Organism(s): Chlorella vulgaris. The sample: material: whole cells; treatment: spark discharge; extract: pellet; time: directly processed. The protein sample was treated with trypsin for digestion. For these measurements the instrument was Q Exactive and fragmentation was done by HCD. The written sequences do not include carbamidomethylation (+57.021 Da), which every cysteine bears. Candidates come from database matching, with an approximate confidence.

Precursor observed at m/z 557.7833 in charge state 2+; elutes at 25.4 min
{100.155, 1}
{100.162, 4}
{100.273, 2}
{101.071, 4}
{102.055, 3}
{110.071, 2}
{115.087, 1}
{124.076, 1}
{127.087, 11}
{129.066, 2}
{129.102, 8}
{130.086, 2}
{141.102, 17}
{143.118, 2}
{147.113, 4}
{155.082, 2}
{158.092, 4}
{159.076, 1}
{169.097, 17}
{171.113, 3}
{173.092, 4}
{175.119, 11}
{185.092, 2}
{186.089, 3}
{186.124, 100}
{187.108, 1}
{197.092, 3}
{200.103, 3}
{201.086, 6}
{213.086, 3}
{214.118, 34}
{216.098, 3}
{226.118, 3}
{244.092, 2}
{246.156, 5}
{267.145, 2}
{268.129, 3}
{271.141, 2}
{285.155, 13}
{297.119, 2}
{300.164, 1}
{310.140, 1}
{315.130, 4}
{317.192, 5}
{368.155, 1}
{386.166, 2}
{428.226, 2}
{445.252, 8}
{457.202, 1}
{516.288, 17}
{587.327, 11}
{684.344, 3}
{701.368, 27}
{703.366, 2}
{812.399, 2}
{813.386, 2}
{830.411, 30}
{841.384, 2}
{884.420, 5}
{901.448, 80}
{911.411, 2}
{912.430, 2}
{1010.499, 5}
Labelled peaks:
101.071 imm. Q
102.055 imm. E
143.118 internal-VA-CO
158.092 y1-NH3+
171.113 internal-VA
173.092 internal-AE-CO
175.119 y1+
186.089 internal-NA
186.124 a2+
197.092 b2-NH3+
200.103 internal-AQ
201.086 internal-AE
214.118 b2+
216.098 internal-EN-CO
244.092 internal-EN
246.156 y2+
267.145 b3-H2O+
268.129 b3-NH3+
271.141 internal-AAQ
285.155 b3+
297.119 internal-AEN-H2O
300.164 y3-NH3+
315.130 internal-AEN
317.192 y3+
386.166 internal-AENA
428.226 y4-NH3+
445.252 y4+
516.288 y5+
587.327 y6+
684.344 y7-NH3+
701.368 y7+
812.399 y8-H2O+
813.386 y8-NH3+
830.411 y8+
884.420 y9-NH3+
901.448 y9+
Putative IDs: {"NVAENAAQAAR": "almost certain"}
Molecular formula: C44H75N17O17
Monoisotopic mass: 1113.5527 Da
Error: -0.6 ppm
Matched intensity: 80%
Protein: Uncharacterized protein (D9Q98_001401, A0A9D4U1B4)
Residues: 232-242
Organism: Chlorella vulgaris